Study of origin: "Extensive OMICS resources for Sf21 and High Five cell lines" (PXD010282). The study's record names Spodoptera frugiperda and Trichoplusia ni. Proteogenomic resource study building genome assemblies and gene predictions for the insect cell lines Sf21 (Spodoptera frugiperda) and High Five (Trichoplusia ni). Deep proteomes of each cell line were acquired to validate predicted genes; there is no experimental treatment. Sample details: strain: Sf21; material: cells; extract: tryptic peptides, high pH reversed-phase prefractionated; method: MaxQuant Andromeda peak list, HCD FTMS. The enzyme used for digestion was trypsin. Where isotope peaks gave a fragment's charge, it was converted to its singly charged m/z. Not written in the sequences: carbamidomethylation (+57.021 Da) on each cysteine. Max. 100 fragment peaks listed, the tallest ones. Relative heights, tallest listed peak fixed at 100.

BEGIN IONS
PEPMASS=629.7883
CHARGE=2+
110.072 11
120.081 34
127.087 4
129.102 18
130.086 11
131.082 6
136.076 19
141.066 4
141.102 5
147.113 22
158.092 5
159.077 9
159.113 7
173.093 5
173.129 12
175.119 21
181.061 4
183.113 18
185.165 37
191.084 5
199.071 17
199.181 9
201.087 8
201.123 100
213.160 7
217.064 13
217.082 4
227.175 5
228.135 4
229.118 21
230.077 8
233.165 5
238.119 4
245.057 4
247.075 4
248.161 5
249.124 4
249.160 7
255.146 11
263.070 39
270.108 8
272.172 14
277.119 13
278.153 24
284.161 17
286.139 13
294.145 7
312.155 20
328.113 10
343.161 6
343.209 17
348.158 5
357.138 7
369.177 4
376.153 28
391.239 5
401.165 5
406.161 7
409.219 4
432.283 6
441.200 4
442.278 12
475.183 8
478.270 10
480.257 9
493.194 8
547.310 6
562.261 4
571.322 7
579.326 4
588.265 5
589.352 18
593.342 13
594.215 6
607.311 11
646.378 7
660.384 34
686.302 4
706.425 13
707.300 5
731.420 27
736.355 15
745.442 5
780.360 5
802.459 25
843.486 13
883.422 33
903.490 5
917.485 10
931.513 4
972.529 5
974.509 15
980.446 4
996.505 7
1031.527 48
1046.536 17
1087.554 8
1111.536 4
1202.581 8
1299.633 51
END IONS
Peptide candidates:
#1 M[Oxidation]DIFEESIMK (99%)
Chemical formula: C54H87N11O19S2; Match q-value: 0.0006; Source protein: 26S proteasome non-ATPase regulatory subunit 1 (LOC118267453, A0A2H1W0Q6); Taxon: Spodoptera frugiperda; Observed mass: 1257.562 Da; Residues whose order the peaks leave open: none
Fragment annotation:
imm(F)	120.081
y1-H2O	129.102
y1-NH3	130.086
y1	147.113
b2-CH4SO	199.071
b2-H2O	245.057
b2	263.070
y2	278.153
b3-CH4SO	312.155
a3	348.158
b3	376.153
y3	391.239
internal FEE	406.161
y4	478.270
internal FEES	493.194
b5-CH4SO	588.265
y5	607.311
y6	736.355
y7	883.422
y8	996.505
y9	1111.536